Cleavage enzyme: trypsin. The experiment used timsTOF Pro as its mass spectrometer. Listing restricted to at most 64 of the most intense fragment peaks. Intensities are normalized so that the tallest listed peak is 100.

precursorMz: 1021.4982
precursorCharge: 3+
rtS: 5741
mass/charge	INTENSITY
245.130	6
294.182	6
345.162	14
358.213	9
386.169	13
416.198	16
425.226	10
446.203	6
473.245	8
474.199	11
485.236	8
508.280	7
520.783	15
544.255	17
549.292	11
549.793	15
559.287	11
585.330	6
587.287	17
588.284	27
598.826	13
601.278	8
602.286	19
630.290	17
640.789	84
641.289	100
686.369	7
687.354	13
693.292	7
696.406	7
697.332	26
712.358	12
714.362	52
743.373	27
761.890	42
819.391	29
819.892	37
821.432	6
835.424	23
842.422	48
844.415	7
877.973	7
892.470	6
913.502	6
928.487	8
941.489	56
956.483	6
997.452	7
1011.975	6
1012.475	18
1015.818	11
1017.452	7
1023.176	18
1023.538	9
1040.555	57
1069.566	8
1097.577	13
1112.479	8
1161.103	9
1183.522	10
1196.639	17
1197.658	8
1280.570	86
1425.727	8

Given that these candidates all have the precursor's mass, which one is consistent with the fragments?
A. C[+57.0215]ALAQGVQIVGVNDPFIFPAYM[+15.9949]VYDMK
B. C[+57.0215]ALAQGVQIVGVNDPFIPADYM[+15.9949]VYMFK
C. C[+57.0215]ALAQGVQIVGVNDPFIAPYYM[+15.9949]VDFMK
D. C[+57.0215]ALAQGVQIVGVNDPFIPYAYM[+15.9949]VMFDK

Chosen: B (C[+57.0215]ALAQGVQIVGVNDPFIPADYM[+15.9949]VYMFK).

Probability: 0.99
Annotation: internal-PF 245.13, y2 294.18, b3 345.16, internal-PFI 358.21, internal-GVND 386.17, b4 416.20, y3 425.23, internal-NDPF 474.20, b5 544.26, y4 588.28, b6 601.28, y10(2+) 640.79, y10(2+) isotope 641.29, y5 687.35, internal-PADYM[+15.9949]V 693.29, y11(2+) 697.33, y13(2+) 819.39, y13(2+) isotope 819.89, b9 941.49, y7 997.45, y17(2+) 1011.98, parent-NH3(3+) 1015.82, b10-NH3 1023.54, b10 1040.56, b11 1097.58, y8 1112.48, y9 1183.52, b12 1196.64, y10 1280.57, b14 1425.73